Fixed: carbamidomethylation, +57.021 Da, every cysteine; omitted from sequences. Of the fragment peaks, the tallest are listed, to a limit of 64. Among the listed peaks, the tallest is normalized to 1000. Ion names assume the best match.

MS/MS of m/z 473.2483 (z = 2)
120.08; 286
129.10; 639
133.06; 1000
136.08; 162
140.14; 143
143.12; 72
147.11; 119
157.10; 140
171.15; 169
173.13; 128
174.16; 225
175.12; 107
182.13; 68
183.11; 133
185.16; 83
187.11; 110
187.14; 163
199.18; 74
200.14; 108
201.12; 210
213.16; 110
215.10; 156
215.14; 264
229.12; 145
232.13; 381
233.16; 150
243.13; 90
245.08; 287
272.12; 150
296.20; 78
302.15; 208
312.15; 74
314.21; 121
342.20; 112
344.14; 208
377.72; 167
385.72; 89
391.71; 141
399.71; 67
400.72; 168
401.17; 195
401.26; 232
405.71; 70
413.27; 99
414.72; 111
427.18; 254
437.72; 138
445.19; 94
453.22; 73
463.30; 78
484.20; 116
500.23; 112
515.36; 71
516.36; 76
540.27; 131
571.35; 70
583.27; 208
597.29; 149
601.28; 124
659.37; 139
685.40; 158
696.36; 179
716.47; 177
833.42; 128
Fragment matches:
133.06: y1+
232.13: y2+
157.10: b2+
272.12: b3+
401.17: b4+
500.23: b5+
601.28: b6+
215.10: y2-NH3+
583.27: b6-H2O+
696.36: b7-H2O+
129.10: a2+
296.20: internal VTI-H2O
314.21: internal VTI
344.14: internal VDE
445.19: internal DEVT
Top candidate: GVDEVTIVN (secure, 99%)
Mods: none
Calculated mass: 944.4815 Da
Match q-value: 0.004
Termini: one end was not made by the enzyme
Order not shown by the fragments: G1-V2

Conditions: Proteins were proteolysed with trypsin. Recorded on Q Exactive.